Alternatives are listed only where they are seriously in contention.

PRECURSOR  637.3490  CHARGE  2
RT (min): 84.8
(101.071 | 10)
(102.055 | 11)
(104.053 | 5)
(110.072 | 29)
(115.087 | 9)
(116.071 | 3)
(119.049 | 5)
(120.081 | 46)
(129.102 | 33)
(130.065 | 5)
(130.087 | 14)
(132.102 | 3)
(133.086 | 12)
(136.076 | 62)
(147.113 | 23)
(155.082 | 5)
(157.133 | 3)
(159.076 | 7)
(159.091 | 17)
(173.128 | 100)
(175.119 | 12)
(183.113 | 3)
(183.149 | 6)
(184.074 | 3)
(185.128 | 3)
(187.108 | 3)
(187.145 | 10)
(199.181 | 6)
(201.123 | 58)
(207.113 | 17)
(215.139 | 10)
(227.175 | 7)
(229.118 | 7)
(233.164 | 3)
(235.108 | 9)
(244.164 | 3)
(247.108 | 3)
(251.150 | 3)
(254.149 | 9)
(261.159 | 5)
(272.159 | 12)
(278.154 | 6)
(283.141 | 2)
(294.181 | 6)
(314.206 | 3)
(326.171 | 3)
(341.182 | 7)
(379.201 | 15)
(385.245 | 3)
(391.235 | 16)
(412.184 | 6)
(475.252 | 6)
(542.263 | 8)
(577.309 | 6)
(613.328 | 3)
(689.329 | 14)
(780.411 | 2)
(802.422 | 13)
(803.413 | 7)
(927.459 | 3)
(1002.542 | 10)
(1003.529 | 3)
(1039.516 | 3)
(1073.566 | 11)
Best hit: SLASLIFYTMK
Probability: 99%
Calculated mass: 1272.6788 Da | Precursor error: +3.6 ppm | Intensity explained: 67% | Bonds covered: 8 of 10 | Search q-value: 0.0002 | Taxon: Drosophila melanogaster
Assignments: a2+ (173.128), imm Y (136.076), b2+ (201.123), imm F (120.081), y1-H2O+ (129.102), y1+ (147.113), y3+ (379.201), y1-NH3+ (130.087), y5+ (689.329), y6+ (802.422), b3+ (272.159), y9+ (1073.566), y8+ (1002.542), b3-H2O+ (254.149), y4+ (542.263), internal AS (159.076), b4-H2O+ (341.182), internal LI (227.175), internal LI-CO (199.181), internal FYT (412.184), y2+ (278.154), imm M (104.053), internal IF (261.159), internal LA-CO (157.133), internal IF-CO (233.164), b2-H2O+ (183.113), internal LA (185.128), internal SLI (314.206), internal LASL (385.245), a3+ (244.164)

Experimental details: Origin (species): Drosophila melanogaster. The proteins were cleaved with trypsin. Which instrument and fragmentation? Q Exactive and HCD.